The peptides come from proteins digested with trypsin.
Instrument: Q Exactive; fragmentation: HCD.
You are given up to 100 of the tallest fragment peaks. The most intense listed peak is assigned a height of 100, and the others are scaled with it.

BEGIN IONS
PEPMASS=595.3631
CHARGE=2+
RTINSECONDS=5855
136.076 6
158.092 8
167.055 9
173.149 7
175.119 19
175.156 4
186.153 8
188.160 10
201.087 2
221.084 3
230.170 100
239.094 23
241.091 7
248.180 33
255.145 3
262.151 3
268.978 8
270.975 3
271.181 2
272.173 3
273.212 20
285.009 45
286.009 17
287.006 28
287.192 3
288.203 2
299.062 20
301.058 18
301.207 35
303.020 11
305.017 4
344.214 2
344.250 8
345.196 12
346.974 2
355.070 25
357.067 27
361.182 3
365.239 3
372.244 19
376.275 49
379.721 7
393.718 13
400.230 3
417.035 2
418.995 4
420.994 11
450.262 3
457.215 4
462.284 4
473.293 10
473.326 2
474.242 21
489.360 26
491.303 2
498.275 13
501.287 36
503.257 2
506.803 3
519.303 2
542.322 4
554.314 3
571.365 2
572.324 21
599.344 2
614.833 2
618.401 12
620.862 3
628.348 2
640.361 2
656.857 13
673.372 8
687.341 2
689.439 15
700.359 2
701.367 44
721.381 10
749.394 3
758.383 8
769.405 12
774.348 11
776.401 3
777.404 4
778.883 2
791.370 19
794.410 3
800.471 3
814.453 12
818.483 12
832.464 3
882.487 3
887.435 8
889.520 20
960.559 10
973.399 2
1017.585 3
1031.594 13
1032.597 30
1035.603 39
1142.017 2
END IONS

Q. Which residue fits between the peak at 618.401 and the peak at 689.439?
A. The peaks are 71.038 apart, matching alanine (A) with residue mass 71.037.

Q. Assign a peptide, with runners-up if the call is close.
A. (tmt)-AAEAELK(tmt)
Match confidence: almost certain
Next best: none close

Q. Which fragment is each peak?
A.
- intact tag, 230.170
- y(1), 376.275
- b(5), 701.367
- b(3), 501.287
- b(1), 301.207
- y(2), 489.360
- b(4), 572.324
- a(1), 273.212
- y(6), 889.520
- b(2), 372.244
- y(4), 689.439
- y(3), 618.401
- b(6), 814.453
- y(5), 818.483
- a(3), 473.293
- a(2), 344.250
- a(5), 673.372
- b(4)-H2O, 554.314
- y(5)-H2O, 800.471

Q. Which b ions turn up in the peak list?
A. b1, b2, b3, b4, b5 and b6.

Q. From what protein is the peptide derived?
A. Intraflagellar transport protein 56 (IFT56, A0AVF1), residues 237 to 243.

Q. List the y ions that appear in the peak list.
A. y1, y2, y3, y4, y5 and y6.

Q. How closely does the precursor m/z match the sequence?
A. Referenced to the computed m/z of 595.3633, the error is -0.3 ppm.